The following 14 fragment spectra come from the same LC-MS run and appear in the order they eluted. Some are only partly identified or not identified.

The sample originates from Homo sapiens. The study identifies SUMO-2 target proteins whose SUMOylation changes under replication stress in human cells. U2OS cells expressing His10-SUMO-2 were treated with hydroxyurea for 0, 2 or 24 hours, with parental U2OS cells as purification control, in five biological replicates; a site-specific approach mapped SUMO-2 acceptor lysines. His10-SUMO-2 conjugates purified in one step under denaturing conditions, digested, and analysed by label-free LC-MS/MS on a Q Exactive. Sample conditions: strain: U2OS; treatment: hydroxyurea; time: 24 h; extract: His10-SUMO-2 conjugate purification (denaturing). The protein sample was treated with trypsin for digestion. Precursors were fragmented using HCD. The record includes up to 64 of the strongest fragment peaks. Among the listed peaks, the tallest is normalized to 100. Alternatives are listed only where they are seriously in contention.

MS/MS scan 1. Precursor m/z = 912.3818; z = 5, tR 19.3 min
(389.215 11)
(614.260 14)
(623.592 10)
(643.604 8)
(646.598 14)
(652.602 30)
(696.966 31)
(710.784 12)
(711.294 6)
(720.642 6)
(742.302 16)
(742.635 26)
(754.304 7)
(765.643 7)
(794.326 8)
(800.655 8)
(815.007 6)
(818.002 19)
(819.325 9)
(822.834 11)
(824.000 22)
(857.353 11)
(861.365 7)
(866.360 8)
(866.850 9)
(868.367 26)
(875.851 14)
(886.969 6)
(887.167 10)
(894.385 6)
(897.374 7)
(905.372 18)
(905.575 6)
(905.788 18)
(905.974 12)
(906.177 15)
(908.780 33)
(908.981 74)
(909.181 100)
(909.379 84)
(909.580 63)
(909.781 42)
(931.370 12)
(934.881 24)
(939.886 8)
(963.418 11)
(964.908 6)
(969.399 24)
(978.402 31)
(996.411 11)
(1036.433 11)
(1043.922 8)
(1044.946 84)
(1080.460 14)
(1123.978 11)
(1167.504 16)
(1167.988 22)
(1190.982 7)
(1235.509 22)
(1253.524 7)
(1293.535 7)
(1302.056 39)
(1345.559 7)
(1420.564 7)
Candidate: EENRSC(+57.02)ESERTEHSHSPGDSSAPIQNTDC(+57.02)C(+57.02)HSSERDGGQK
Conf.: 0.90
From protein: Zinc finger protein Rlf (RLF, Q13129) | Measured neutral mass: 4556.873 Da
Labelled peaks: prec-NH3⁵⁺ isotope = 909.181, prec-NH3⁵⁺ 2nd isotope = 909.379, y18²⁺ = 1044.946, prec-NH3⁵⁺ = 908.981, prec-NH3⁵⁺ 3rd isotope = 909.580, y24²⁺ = 1302.056, prec-H2O⁵⁺ = 908.780, y18³⁺ = 696.966, b16²⁺ = 978.402, b16³⁺ = 652.602, y24³⁺ = 868.367, b19³⁺ isotope = 742.635, b16-H2O²⁺ = 969.399, b15²⁺ = 934.881, b22²⁺ = 1235.509, b22³⁺ = 824.000, b19³⁺ = 742.302, y21²⁺ = 1167.504, y15²⁺ = 875.851, y19²⁺ = 1080.460, y12²⁺ = 710.784, y16-NH3²⁺ = 931.370, y20²⁺ = 1123.978, y4 = 389.215, y18-NH3²⁺ = 1036.433, y17²⁺ = 996.411, b13²⁺ = 822.834, b14-H2O²⁺ = 857.353, b15³⁺ = 623.592, y15-H2O²⁺ = 866.850, b14²⁺ = 866.360, y16²⁺ = 939.886, y24-NH3²⁺ = 1293.535, b21-H2O²⁺ = 1190.982, y12 = 1420.564, b12²⁺ = 754.304, y23²⁺ = 1253.524, y25²⁺ = 1345.559, y25³⁺ = 897.374, y19³⁺ = 720.642

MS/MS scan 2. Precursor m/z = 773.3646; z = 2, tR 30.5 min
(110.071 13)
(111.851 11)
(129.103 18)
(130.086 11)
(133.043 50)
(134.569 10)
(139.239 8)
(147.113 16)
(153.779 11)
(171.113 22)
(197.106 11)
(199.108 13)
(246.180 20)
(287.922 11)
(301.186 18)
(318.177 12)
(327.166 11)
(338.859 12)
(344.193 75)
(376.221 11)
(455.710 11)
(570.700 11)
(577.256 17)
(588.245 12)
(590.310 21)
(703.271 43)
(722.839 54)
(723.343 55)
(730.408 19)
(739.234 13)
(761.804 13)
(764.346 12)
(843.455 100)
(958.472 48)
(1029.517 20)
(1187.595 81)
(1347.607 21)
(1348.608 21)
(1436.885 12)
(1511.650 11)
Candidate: TPC(+57.02)GTAN(+0.98)GPVNTEVK
Conf.: 0.99
From protein: PHD finger protein 12 (PHF12, Q96QT6) | Measured neutral mass: 1544.715 Da
Labelled peaks: y8 = 843.455, y12 = 1187.595, y14²⁺ isotope = 723.343, y14²⁺ = 722.839, C(cam) immonium = 133.043, y9 = 958.472, b7 = 703.271, a2 = 171.113, y13 isotope = 1348.608, y5 = 590.310, y13 = 1347.607, y10 = 1029.517, y2 = 246.180, y1-H2O = 129.103, y1 = 147.113, b2 = 199.108, prec-H2O²⁺ = 764.346, b6 = 588.245, y1-NH3 = 130.086

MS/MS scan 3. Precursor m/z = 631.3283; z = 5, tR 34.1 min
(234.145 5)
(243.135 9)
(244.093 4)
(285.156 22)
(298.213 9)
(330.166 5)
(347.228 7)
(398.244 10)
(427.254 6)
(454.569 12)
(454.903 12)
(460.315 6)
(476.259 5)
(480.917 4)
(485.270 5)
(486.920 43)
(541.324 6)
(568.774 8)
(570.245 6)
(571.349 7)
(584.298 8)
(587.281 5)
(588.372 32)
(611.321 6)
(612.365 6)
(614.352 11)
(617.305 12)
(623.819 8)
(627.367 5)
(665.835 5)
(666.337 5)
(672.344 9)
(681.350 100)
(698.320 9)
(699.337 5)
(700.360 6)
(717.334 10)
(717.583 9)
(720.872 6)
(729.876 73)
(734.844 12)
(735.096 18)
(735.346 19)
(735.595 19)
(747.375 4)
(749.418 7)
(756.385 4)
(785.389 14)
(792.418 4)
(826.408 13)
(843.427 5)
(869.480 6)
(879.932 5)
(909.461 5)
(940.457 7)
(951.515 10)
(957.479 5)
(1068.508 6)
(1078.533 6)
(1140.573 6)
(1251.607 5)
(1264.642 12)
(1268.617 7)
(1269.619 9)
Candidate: ALIESLNQKPQTAGDQPPPTDTTHATHRK
Conf.: 0.99
From protein: DnaJ homolog subfamily B member 12 (DNAJB12, Q9NXW2) | Measured neutral mass: 3151.605 Da
Labelled peaks: y12²⁺ = 681.350, y13²⁺ = 729.876, y13³⁺ = 486.920, y14-NH3²⁺ = 785.389, y11 = 1264.642, y12³⁺ isotope = 454.903, y12³⁺ = 454.569, y8 = 951.515, internal IE = 243.135, b3 = 298.213, y12-H2O²⁺ = 672.344, y10²⁺ = 584.298, y11-H2O²⁺ = 623.819, y6 = 749.418, y4 = 541.324, b8 = 869.480, y13-H2O²⁺ = 720.872, y5 = 612.365, b4 = 427.254, y20²⁺ = 1078.533, y8²⁺ = 476.259, y25³⁺ = 909.461, b6 = 627.367, internal IES = 330.166, y16²⁺ = 879.932, internal DQ = 244.093

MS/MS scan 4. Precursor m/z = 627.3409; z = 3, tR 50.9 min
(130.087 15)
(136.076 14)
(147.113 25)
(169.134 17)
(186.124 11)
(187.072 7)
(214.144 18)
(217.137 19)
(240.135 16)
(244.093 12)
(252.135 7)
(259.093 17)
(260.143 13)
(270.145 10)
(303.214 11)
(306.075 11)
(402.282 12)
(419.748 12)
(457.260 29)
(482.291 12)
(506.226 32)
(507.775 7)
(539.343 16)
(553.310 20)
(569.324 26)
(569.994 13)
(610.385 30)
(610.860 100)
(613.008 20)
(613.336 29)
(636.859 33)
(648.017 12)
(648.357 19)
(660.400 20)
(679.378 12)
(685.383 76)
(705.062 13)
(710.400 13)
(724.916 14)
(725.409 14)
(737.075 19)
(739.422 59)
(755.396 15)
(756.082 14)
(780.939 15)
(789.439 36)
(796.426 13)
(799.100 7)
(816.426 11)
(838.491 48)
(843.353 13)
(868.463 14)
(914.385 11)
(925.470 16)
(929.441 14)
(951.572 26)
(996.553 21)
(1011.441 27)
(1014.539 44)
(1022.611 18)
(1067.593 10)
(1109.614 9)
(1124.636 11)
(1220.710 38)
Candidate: (+43.01)-MKEEVPTALVEAHVRK
Conf.: 0.99
From protein: SWI/SNF complex subunit SMARCC2 (SMARCC2, Q8TAQ2) | Measured neutral mass: 1879.001 Da
Labelled peaks: y11²⁺ = 610.860, y6 = 739.422, y7 = 838.491, y11 = 1220.710, y14²⁺ = 789.439, y5 = 610.385, y8 = 951.572, y15³⁺ = 569.324, y1 = 147.113, y12²⁺ = 660.400, y9 = 1022.611, y4 = 539.343, y1-NH3 = 130.087, y13²⁺ = 724.916, b8 = 929.441, y7²⁺ = 419.748, y3 = 402.282, y2 = 303.214, internal PTA = 270.145, internal PTA-H2O = 252.135

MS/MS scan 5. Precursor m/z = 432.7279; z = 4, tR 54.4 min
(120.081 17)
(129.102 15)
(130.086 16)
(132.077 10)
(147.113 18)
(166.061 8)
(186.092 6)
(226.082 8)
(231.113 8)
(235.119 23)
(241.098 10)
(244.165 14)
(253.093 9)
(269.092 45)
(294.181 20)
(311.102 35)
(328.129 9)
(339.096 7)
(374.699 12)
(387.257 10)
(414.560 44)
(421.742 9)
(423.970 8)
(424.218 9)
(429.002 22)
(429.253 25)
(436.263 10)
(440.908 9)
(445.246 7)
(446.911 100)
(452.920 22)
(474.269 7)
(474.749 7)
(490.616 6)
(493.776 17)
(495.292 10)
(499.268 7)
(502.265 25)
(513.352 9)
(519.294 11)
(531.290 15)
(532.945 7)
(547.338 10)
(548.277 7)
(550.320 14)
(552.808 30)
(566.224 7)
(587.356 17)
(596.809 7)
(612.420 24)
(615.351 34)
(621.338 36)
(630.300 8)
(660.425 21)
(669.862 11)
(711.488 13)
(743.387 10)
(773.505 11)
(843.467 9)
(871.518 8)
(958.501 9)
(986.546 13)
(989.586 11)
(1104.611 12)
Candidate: NQFPHDSEIIRLMK
Conf.: 0.99
From protein: Zinc fingers and homeoboxes protein 1 (ZHX1, Q9UKY1) | Measured neutral mass: 1726.882 Da
Labelled peaks: y11³⁺ = 446.911, y10³⁺ = 414.560, y10²⁺ = 621.338, y9²⁺ = 552.808, y5 = 660.425, y1 = 147.113, F immonium = 120.081, y1-NH3 = 130.086, y1-H2O = 129.102, y9 = 1104.611, y11²⁺ = 669.862, y6 = 773.505, y8 = 989.586, y8²⁺ = 495.292, y4 = 547.338, y6²⁺ = 387.257, b2-NH3 = 226.082, internal PHDSE = 566.224

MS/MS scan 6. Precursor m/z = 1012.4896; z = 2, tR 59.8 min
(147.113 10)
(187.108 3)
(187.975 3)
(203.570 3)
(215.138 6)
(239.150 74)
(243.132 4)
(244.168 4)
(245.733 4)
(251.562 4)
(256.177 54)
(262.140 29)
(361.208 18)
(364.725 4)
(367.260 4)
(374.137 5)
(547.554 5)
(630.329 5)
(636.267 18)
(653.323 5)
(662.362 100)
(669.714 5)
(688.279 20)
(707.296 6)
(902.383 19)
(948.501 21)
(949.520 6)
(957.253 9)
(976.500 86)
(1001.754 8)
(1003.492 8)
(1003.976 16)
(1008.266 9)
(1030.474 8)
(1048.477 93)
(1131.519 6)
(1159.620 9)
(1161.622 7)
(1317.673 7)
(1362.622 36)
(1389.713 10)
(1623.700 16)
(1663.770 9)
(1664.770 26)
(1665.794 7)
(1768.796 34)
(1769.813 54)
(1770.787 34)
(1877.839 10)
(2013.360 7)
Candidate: VRPPPDWQPPFAC(+57.02)DVDK
Conf.: 0.99
From protein: Lysine-specific demethylase 5B (KDM5B, Q9UGL1) | Measured neutral mass: 2022.965 Da
Labelled peaks: b6 = 662.362, y9 = 1048.477, b8 = 976.500, b2-NH3 = 239.150, y15 isotope = 1769.813, b2 = 256.177, y11 = 1362.622, y15 = 1768.796, y2 = 262.140, a8 = 948.501, internal PPFAC(+57.02)D = 688.279, y5 = 636.267, y3 = 361.208, prec-NH3²⁺ = 1003.976, y1 = 147.113, b14 = 1663.770, y9-H2O = 1030.474, prec-H2O²⁺ = 1003.492, b11 = 1317.673, y6 = 707.296

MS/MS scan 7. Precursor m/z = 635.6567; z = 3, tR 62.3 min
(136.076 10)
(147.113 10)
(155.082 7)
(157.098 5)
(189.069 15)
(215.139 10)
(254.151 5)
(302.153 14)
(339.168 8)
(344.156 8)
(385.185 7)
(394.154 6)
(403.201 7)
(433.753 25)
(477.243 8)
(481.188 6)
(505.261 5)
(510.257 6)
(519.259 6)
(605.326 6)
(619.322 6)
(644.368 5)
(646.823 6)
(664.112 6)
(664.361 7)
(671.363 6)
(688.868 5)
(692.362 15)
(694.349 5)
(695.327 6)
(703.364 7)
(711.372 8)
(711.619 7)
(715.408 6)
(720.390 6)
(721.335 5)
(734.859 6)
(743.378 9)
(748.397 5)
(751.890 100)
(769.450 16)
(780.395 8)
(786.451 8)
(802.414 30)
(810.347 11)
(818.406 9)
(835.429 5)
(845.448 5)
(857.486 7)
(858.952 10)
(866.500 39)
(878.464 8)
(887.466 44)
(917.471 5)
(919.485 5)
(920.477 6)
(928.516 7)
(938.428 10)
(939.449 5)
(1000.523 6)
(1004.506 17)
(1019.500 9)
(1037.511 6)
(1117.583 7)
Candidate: MGLTPLWRDSSALSSQR
Conf.: 0.90
From protein: Transcription cofactor vestigial-like protein 3 (VGLL3, A8MV65) | Measured neutral mass: 1903.948 Da
Labelled peaks: y13²⁺ = 751.890, y16²⁺ = 887.466, y14²⁺ = 802.414, b2 = 189.069, b3 = 302.153, internal LT = 215.139, y15²⁺ = 858.952, y8-NH3 = 818.406, y13-NH3²⁺ = 743.378, y16-H2O²⁺ = 878.464, y4 = 477.243, y12²⁺ = 703.364, b4 = 403.201, y11²⁺ = 646.823, y8 = 835.429, y7 = 748.397

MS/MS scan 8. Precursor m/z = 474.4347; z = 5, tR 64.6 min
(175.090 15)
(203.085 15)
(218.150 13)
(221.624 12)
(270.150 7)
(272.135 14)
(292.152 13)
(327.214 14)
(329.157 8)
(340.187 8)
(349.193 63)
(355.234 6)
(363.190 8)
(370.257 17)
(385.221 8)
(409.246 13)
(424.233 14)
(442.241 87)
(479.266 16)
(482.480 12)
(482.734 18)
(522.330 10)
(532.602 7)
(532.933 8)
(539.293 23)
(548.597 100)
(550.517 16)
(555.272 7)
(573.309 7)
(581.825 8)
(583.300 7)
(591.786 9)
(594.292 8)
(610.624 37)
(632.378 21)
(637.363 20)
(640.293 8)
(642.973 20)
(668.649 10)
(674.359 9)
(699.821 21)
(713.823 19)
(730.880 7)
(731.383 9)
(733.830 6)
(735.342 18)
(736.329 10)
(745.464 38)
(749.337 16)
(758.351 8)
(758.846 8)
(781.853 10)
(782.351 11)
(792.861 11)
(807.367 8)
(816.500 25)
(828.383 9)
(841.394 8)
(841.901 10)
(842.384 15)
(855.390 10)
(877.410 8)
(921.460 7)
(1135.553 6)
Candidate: GLRDPWGRN(+0.98)EAWRYMGGFAK
Conf.: 0.90
From protein: NADH dehydrogenase [ubiquinone] 1 beta subcomplex subunit 3 (NDUFB3, O43676) | Measured neutral mass: 2367.137 Da
Labelled peaks: y14³⁺ = 548.597, b4 = 442.241, y15³⁺ = 610.624, b5 = 539.293, y16³⁺ = 642.973, y5 = 479.266, b4-H2O = 424.233, b3 = 327.214, y2 = 218.150, b4²⁺ = 221.624, b17³⁺ = 668.649, b10²⁺ = 591.786, internal GRN(+0.98) = 329.157, internal LRD = 385.221, b13³⁺ isotope = 532.933, b6²⁺ = 363.190, b5²⁺ = 270.150, b13³⁺ = 532.602

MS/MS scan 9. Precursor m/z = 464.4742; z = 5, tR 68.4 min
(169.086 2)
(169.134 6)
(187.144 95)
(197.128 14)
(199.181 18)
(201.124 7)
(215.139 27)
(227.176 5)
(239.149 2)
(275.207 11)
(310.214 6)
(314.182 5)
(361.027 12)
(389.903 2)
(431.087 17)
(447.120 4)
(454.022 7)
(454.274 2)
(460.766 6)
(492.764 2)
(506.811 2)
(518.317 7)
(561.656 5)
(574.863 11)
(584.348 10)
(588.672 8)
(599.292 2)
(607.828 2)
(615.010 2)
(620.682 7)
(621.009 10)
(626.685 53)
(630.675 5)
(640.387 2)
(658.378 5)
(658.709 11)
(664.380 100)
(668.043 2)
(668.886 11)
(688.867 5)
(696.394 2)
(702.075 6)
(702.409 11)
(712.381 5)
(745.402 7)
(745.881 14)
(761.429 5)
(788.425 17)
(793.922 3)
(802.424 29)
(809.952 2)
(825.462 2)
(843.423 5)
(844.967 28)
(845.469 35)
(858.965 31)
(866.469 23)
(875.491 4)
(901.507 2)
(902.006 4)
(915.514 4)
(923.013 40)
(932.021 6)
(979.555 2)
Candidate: LTILNDRGVGMLTRLYNIKK
Conf.: 0.90
From protein: Nck-associated protein 1 (NCKAP1, Q9Y2A7) | Measured neutral mass: 2317.335 Da
Labelled peaks: y17³⁺ = 664.380, a2 = 187.144, y16³⁺ = 626.685, b2 = 215.139, b8-NH3 = 866.469, internal IL-CO = 199.181, b2-H2O = 197.128, y18³⁺ isotope = 702.409, y2 = 275.207, y9²⁺ = 574.863, y11²⁺ = 668.886, y15³⁺ = 588.672, y8²⁺ = 518.317, y18³⁺ = 702.075, b3-H2O = 310.214, internal IL = 227.176, y10²⁺ = 640.387

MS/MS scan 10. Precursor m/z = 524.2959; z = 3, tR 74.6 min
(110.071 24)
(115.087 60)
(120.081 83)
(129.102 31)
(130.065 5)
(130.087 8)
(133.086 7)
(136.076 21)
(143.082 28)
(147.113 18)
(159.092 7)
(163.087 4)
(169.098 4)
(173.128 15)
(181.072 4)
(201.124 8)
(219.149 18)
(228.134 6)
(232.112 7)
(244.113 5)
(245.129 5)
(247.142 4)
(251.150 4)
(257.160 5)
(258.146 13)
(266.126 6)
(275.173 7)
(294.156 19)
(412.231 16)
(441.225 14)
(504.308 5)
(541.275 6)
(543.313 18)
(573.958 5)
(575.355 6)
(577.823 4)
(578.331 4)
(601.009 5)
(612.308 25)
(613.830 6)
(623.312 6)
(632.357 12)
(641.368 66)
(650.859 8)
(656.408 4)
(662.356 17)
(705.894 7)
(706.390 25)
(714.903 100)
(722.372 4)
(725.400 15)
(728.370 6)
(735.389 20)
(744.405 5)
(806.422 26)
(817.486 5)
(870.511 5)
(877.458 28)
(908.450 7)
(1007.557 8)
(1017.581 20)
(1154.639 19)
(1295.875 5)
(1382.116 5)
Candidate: (+43.01)-VFSLRSLLAEHQK
Conf.: 0.99
From protein: Zinc finger protein 320 (ZNF320, A2RRD8) | Measured neutral mass: 1569.866 Da
Labelled peaks: y12²⁺ = 714.903, F immonium = 120.081, y11²⁺ = 641.368, a1 = 115.087, y1-H2O = 129.102, b1 = 143.082, y12-NH3²⁺ = 706.390, y5 = 612.308, H immonium = 110.071, y1 = 147.113, y3 = 412.231, y6 = 725.400, internal SL-CO = 173.128, y2-NH3 = 258.146, y11-H2O²⁺ = 632.357, internal SL = 201.124, y1-NH3 = 130.087, y12-H2O²⁺ = 705.894, y2 = 275.173, internal HQ = 266.126, y4 = 541.275, y2-H2O = 257.160

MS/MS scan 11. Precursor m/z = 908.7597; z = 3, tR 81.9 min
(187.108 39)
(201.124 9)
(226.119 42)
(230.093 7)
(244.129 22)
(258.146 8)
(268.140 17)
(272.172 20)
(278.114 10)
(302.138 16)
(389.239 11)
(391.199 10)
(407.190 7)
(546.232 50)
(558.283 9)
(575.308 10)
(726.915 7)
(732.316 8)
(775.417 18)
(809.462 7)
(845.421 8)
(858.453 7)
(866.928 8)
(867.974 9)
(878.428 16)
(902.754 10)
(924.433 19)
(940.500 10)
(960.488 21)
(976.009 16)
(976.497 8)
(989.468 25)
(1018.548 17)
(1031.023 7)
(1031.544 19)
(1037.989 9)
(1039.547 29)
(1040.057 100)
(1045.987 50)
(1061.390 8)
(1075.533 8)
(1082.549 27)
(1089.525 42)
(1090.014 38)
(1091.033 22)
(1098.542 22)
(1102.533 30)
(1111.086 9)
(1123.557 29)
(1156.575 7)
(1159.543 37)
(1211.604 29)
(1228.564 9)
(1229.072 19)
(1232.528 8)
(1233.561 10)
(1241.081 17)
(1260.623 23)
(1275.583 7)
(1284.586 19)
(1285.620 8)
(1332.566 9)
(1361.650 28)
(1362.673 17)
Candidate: (+43.01)-SIYNLNEDEELTHYGQSLADIEK
Conf.: 0.99
From protein: Nucleolar protein 14 (NOP14, P78316) | Measured neutral mass: 2723.257 Da
Labelled peaks: y18²⁺ = 1045.987, b2-H2O = 226.119, y20²⁺ = 1159.543, y19²⁺ = 1102.533, y10 = 1123.557, y12 = 1361.650, y11 = 1260.623, b2 = 244.129, y9 = 960.488, y16²⁺ = 924.433, y7 = 775.417, y21²⁺ = 1241.081, y3 = 389.239, prec-H2O³⁺ = 902.754, internal IYN = 391.199, y5 = 575.308, y5-NH3 = 558.283, y2-H2O = 258.146, b10-H2O = 1232.528, y15²⁺ = 866.928, b3 = 407.190

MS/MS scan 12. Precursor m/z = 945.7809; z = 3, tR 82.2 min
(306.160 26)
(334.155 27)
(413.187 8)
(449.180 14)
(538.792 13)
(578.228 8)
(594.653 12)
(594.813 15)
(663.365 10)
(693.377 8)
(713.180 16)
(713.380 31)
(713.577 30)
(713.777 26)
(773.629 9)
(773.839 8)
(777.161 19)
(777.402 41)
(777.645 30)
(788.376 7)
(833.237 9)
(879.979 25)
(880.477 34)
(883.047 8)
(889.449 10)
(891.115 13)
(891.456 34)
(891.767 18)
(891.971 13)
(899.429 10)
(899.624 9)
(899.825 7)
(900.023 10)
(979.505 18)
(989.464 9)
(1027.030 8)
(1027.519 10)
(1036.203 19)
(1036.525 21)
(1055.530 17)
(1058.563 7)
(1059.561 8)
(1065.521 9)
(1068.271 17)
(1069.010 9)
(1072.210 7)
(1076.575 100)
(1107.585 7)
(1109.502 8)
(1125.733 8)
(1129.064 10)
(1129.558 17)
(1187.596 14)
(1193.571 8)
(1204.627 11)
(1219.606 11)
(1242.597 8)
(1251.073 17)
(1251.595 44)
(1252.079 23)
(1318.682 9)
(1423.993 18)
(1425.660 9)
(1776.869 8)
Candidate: FWDEFGYLSANWNQPPSSELRYK as its M+1 isotope
Conf.: 0.90
From protein: ATPase MORC2 (MORC2, Q9Y6X9) | Measured neutral mass: 2834.321 Da (M+1 peak)
Labelled peaks: y9 = 1076.575, b2 = 334.155, a2 = 306.160, y8 = 979.505, y21²⁺ = 1251.073, y19²⁺ isotope = 1129.558, y18²⁺ = 1055.530, b3 = 449.180, y10-NH3 = 1187.596, y9²⁺ = 538.792, y10 = 1204.627, y19²⁺ = 1129.064, y11 = 1318.682, y20²⁺ = 1193.571, y21-NH3²⁺ = 1242.597, y17²⁺ = 1027.030, y9-NH3 = 1059.561, b4 = 578.228, y15 = 1776.869, y9-H2O = 1058.563

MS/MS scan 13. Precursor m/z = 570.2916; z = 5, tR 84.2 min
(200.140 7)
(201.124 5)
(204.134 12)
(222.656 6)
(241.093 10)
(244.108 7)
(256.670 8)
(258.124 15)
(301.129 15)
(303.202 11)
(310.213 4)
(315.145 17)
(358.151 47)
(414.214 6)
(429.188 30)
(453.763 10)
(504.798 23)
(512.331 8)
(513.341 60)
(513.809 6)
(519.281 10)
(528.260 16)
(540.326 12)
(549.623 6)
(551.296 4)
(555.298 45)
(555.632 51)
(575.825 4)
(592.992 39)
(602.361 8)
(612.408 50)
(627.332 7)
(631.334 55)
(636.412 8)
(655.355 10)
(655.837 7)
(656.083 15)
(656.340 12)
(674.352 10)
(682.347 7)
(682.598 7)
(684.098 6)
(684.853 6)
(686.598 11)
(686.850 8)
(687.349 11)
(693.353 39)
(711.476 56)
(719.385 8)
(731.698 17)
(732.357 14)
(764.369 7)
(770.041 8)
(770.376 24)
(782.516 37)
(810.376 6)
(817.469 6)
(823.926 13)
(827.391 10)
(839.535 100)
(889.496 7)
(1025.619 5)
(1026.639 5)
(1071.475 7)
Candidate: NLRGVDDGEDIPREMLMGIYERIR
Conf.: 0.90
From protein: IQ motif and SEC7 domain-containing protein 1 (IQSEC1, Q6DN90) | Measured neutral mass: 2846.422 Da
Labelled peaks: y15³⁺ = 631.334, y13³⁺ isotope = 555.632, y13³⁺ = 555.298, y14³⁺ = 592.992, y17³⁺ = 693.353, b7 = 770.376, y18³⁺ = 731.698, y13-NH3²⁺ = 823.926, b5 = 540.326, y8²⁺ = 519.281, b6 = 655.355, y7²⁺ = 453.763, y16³⁺ = 674.352, y19³⁺ = 770.041, y5-NH3 = 719.385, a5 = 512.331, a2 = 200.140, y7-NH3 = 889.496, b10 = 1071.475, internal PREML = 627.332, b8-NH3 = 810.376, y3²⁺ = 222.656, y9²⁺ = 575.825

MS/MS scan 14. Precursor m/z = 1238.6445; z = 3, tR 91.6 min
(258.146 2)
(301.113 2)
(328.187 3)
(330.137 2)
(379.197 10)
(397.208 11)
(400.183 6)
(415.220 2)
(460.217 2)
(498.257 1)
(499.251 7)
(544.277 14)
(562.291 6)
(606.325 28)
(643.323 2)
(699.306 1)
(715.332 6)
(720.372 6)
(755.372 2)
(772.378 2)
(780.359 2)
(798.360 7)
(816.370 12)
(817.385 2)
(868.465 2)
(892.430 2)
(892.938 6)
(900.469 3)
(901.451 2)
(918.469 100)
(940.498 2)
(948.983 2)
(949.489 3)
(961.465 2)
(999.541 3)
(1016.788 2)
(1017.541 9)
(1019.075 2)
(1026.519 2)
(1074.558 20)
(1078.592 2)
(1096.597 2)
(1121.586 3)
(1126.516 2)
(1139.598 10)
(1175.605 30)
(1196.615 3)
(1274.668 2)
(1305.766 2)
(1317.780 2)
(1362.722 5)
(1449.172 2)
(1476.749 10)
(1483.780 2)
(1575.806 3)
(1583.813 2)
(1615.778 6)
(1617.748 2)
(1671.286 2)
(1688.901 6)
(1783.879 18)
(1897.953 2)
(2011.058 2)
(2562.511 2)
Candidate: VDGQVSETPLLGSSLVQN(+0.98)SILVDSVTGVPTNPSFQK
Conf.: 0.50
Also possible: VDGQVSETPLLGSSLVQ(+0.98)NSILVDSVTGVPTNPSFQK [0.30]; VDGQVSETPLLGSSLVQNSILVDSVTGVPTNPSFQK as its M+1 isotope [0.15]
From protein: Cyclin-T2 (CCNT2, O60583) | Measured neutral mass: 3712.912 Da
Labelled peaks for the leading candidate: y8 = 918.469, y11 = 1175.605, y5 = 606.325, y10 = 1074.558, b8 = 816.370, y14 = 1476.749, b11 = 1139.598, y9 = 1017.541, b8-H2O = 798.360, b5 = 499.251, b4 = 400.183, y16 = 1688.901, y6 = 720.372, b7 = 715.332, y9-H2O = 999.541, b12 = 1196.615, y8-H2O = 900.469, b11-H2O = 1121.586, y15 = 1575.806, internal LVD = 328.187, y12 = 1274.668, b10 = 1026.519, internal LVDS = 415.220, b15 = 1483.780, internal DGQ = 301.113, y2-NH3 = 258.146, y8-NH3 = 901.451, internal PSFQ = 460.217